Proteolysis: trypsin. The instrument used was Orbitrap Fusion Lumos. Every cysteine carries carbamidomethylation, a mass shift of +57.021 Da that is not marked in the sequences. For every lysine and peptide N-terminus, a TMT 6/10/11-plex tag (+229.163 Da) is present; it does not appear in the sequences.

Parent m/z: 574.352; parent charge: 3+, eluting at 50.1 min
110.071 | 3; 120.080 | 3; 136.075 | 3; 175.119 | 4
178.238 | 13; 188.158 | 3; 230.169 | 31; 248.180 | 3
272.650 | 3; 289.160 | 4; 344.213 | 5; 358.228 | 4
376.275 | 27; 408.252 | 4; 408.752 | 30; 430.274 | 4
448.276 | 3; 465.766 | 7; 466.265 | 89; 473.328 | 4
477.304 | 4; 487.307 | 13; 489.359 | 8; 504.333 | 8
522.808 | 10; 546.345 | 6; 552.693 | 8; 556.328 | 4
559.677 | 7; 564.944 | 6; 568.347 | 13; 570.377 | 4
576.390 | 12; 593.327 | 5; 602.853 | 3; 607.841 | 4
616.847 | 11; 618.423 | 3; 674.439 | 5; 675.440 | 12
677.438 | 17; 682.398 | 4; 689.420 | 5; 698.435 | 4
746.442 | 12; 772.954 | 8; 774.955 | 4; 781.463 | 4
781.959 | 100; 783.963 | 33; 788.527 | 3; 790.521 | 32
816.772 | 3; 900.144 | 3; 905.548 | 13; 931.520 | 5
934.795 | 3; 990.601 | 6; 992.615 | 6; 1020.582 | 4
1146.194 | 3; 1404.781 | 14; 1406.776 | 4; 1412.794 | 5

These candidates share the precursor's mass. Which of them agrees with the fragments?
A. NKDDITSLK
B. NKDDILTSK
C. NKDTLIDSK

A
Totals of matched b and y ions: 14 for A, 11 for B and 6 for C.

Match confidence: 99%
Fragment annotation: 230.17 is whole tag, 344.21 is b1, 376.28 is y1, 408.75 is b3^2, 466.27 is b4^2, 489.36 is y2, 522.81 is b5^2, 568.35 is parent-H2O^3, 576.39 is y3, 607.84 is b7-H2O^2, 616.85 is b7^2, 677.44 is y4, 689.42 is y8^2, 790.52 is y5, 905.55 is y6, 931.52 is b4, 1020.58 is y7